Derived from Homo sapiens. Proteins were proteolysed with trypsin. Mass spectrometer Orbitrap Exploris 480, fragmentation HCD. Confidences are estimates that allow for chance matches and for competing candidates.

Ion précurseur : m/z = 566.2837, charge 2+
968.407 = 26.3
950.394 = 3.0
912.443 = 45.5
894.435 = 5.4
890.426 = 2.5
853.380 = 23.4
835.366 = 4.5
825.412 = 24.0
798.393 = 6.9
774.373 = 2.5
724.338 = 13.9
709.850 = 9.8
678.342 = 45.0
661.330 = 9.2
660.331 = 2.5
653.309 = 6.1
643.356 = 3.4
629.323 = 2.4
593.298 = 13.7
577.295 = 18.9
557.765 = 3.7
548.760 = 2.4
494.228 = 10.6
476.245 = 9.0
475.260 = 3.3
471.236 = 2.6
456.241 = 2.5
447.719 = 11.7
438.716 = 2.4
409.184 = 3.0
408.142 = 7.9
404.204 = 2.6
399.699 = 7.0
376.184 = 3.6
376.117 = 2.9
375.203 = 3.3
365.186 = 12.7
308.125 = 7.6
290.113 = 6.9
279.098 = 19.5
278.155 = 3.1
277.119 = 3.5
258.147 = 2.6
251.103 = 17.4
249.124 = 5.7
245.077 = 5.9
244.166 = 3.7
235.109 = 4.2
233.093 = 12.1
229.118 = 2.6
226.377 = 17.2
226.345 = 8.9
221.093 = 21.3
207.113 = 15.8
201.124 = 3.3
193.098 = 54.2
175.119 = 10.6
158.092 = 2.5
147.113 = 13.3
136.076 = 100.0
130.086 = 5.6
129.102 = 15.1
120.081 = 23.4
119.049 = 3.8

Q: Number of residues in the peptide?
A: Length: 9 residues.

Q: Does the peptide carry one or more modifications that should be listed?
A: No, none to report.

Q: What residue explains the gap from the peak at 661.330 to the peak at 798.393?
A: Difference 137.063, in line with histidine (H) (residue mass 137.059).

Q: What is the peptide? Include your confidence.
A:
1. GYLHWVNDK [near certain]

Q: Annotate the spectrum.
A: 129.102 (y1-H2O), 130.086 (y1-NH3), 136.076 (immonium Y), 147.113 (y1), 193.098 (a2), 221.093 (b2), 376.184 (y3), 399.699 (y6^2+), 456.241 (y7^2+), 471.236 (b4), 557.765 (parent-NH3^2+), 661.330 (y5), 798.393 (y6)
Apparently also in the isolation window: YDEMVESMK (2+, m/z 566.24): 278.155 (y2), 279.098 (b2), 365.186 (y3), 408.142 (b3), 494.228 (y4), 593.298 (y5), 724.338 (y6), 853.380 (y7), 968.407 (y8)